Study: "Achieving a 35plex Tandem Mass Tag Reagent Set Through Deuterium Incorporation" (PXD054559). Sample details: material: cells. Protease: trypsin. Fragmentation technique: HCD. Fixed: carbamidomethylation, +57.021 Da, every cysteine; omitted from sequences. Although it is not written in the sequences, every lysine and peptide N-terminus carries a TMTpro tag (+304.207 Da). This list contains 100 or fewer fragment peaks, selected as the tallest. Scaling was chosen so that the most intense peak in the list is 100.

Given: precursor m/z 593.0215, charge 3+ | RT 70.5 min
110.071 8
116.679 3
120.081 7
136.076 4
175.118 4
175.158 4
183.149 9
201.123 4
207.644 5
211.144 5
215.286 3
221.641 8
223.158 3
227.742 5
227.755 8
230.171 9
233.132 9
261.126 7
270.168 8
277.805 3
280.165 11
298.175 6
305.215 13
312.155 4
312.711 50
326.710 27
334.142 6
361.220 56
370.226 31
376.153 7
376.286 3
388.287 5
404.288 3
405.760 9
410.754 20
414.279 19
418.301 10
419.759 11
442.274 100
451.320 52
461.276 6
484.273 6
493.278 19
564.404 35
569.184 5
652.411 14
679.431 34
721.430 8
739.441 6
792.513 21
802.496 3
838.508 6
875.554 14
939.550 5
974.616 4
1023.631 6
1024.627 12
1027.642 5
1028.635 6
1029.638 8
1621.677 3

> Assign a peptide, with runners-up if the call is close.
1. HPLSVM[Oxidation]LDLK [99%]

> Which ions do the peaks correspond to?
451.320 = y1, 564.404 = y2, 679.431 = y3, 792.513 = y4, 939.550 = y5, 442.274 = b1, 221.641 = b1++, 270.168 = b2++, 652.411 = b3, 326.710 = b3++, 739.441 = b4, 370.226 = b4++, 838.508 = b5, 419.759 = b5++, 493.278 = b6++, 875.554 = y5-CH4SO, 461.276 = y5-H2O++, 974.616 = y6-CH4SO, 721.430 = b4-H2O, 361.220 = b4-H2O++, 410.754 = b5-H2O++, 484.273 = b6-H2O++, 414.279 = a1, 183.149 = int PL-CO, 201.123 = int LS, 211.144 = int PL, 233.132 = int M[Oxidation]L-CO, 261.126 = int M[Oxidation]L, 280.165 = int PLS-H2O, 298.175 = int PLS, 334.142 = int SVM[Oxidation], 376.153 = int M[Oxidation]LD, 110.071 = H immonium, 305.215 = intact tag

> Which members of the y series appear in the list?
y1, y2, y3, y4 and y5.